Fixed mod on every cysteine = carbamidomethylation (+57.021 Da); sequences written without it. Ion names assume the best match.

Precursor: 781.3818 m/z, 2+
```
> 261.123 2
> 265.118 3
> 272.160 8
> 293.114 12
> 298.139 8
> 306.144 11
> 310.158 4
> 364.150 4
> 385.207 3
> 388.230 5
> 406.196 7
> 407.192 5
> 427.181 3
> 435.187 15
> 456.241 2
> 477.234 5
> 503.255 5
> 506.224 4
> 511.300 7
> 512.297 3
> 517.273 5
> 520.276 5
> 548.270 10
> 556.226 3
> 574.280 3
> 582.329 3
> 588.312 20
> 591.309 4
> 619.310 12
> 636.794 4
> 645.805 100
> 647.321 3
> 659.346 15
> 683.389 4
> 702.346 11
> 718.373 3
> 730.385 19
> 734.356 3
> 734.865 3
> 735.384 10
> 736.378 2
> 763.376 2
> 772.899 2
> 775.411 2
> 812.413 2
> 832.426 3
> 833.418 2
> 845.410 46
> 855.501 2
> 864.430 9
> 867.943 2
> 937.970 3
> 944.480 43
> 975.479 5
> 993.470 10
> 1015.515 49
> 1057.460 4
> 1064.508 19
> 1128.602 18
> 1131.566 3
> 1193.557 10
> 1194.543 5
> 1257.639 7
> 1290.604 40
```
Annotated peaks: 588.31 -> y3, 735.38 -> y4, 864.43 -> y5, 993.47 -> y6, 1064.51 -> y7, 1193.56 -> y8, 1290.60 -> y9, 645.81 -> y9^2, 702.35 -> y10^2, 272.16 -> b3, 636.79 -> y9-H2O^2, 298.14 -> internal PEA, 427.18 -> internal PEAE, 556.23 -> internal PEAEE
Shortlist:
1) SALPEAEEFK[+226.0776]SK (tentative)
2) SALPEAEEFKSK[+226.0776] (doubtful)
The doubt is over which residue is modified.
Taxon: Myxococcus xanthus; Measured neutral mass: 1560.749 Da

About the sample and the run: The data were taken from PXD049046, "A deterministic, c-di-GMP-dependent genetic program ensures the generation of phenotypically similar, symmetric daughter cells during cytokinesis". Sample: Myxococcus xanthus. Experimental condition: material: cells; treatment: biotin 100 µM and cephalexin 35 µg/ml; time: 4 h; medium: 1% CTT liquid medium; extract: streptavidin enrichment of biotinylated proteins, on-bead tryptic digest. Cleaved with trypsin. Precursors were fragmented using HCD; instrument: Orbitrap Exploris 480.